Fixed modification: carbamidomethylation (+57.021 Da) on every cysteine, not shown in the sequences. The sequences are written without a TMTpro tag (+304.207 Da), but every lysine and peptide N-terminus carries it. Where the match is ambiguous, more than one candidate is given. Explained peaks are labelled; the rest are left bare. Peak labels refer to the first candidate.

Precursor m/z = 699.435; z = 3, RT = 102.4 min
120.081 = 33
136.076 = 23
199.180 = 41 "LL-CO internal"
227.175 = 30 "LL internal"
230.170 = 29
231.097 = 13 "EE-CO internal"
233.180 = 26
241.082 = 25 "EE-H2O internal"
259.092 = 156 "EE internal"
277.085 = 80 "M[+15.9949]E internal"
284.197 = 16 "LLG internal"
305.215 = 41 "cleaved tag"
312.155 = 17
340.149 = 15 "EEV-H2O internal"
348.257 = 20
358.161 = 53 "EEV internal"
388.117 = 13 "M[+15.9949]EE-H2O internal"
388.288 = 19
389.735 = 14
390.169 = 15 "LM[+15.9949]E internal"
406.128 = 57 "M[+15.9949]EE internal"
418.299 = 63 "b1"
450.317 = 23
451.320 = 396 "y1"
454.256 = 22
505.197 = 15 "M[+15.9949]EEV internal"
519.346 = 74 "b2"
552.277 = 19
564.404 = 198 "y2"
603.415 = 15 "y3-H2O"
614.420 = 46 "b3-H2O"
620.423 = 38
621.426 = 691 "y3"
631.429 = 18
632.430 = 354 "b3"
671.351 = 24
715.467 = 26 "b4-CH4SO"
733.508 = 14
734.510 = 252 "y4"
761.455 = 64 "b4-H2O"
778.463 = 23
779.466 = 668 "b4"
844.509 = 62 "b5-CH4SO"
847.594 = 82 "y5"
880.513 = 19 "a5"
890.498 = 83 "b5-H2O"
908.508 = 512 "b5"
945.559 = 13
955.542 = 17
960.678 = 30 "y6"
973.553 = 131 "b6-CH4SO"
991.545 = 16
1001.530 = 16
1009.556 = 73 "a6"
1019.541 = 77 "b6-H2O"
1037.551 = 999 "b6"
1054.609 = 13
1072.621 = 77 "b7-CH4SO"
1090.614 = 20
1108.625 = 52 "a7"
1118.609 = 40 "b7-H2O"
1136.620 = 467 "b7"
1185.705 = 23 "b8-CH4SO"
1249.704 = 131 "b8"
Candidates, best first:
- LTLM[+15.9949]EEVLLLGLK (very high)
Modified residues: oxidation on M4; Formula: C84[13C]14H172N16[15N]4O26S; Calculated monoisotopic mass: 2095.2823 Da; Intensity explained: 93%; Cleavages seen: 12 of 12; Residues whose order the peaks leave open: none

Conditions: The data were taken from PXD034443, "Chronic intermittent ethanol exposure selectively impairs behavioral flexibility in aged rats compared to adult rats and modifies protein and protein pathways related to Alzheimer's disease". The sample originates from Rattus norvegicus. Sample details: material: hippocampus; time: young adult (8 weeks old at start); tmt mix: ethanol gavage and water gavage rats; fraction: 12. The digesting enzyme was trypsin. Instrument used: Q Exactive HF.